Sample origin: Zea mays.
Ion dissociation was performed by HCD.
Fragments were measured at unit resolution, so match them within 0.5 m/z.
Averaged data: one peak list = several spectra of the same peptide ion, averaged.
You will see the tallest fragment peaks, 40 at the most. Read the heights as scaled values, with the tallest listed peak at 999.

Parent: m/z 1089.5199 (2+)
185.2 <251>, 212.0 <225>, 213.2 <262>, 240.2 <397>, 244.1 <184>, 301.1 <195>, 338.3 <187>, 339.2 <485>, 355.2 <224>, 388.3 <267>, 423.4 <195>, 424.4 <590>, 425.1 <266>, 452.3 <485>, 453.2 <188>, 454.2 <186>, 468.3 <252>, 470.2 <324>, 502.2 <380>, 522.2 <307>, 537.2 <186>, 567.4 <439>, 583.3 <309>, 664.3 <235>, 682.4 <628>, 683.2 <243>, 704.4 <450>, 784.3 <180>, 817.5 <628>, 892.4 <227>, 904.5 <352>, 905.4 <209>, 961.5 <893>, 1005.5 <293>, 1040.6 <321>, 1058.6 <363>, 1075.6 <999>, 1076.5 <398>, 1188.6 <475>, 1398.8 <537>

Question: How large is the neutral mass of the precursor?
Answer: Using (m/z − 1.00728) × 2, the mass is 2177.025 Da.

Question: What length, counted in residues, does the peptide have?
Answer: Its length is 21 residues.

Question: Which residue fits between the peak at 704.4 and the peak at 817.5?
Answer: Gap of 113.1 observed, consistent with residue mass 113.1 for leucine or isoleucine (L/I).

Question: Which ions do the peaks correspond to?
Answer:
244.1: y2 +PK
301.1: y3 +G
388.3: y4 +S
502.2: y5 +N
704.4: y7 +SD
817.5: y8 +L
904.5: y9 +S
961.5: y10 +G
1075.6: y11 +N
1188.6: y12 +L
1398.8: y14 +PL
213.2: b2 +VI
1058.6: y11-17
339.2: b4-98
452.3: b5-98
567.4: b6-98
682.4: b7-98
892.4: b9-98
1005.5: b10-98
185.2: a2
1040.6: prec-98^2
453.2: b5-98 iso1
683.2: b7-98 iso1
905.4: y9 iso1
1076.5: y11 iso1

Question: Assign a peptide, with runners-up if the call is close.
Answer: {"VIS[+79.9663]GIDDPLLNGSLSDNSGPK": "secure, 99%"}

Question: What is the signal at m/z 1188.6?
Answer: m/z 1188.6 is identified as y12, representing the last 12 residues (LNGSLSDNSGPK), charge 1+.